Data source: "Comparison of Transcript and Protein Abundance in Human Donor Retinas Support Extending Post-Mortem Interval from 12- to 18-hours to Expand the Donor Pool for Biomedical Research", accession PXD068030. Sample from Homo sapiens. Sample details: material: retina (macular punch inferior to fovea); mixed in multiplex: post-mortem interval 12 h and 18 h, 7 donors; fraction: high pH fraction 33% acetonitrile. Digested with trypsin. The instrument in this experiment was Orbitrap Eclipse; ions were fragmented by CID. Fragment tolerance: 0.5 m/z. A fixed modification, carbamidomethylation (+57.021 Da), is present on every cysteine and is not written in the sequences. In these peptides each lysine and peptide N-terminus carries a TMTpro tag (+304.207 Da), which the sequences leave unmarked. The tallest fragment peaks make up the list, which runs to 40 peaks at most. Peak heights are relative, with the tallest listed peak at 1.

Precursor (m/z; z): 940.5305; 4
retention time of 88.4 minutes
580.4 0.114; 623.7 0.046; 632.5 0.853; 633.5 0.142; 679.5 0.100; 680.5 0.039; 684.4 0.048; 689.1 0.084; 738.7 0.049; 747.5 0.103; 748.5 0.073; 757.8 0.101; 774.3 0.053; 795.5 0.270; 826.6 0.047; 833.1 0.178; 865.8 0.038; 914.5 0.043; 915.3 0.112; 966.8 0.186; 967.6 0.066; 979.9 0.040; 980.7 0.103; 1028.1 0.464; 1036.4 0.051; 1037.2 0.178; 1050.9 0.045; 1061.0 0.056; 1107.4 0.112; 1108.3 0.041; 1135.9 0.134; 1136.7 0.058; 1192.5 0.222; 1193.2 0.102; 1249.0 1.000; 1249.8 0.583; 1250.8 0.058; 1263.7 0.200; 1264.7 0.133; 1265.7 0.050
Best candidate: LIQQPQNASMFVNRPALGILPPENFVEK (90%)
Modifications: only the fixed ones
Calculated monoisotopic mass: 3758.0839 Da
Cleavages seen: 8 of 27
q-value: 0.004
Residues whose order the peaks leave open: L1-R14, P15-L17, P21-N24, E27-K28
Assigned peaks:
  580.4 y2
  632.5 y8 2+
  679.5 y3
  680.5 y3 isotope
  689.1 y9 2+
  826.6 y4
  914.5 y14 2+
  966.8 b14 2+
  1107.4 b17 2+
  1135.9 b18 2+
  1192.5 b19 2+
  1249.0 b20 2+
  1263.7 y8
  1264.7 y8 isotope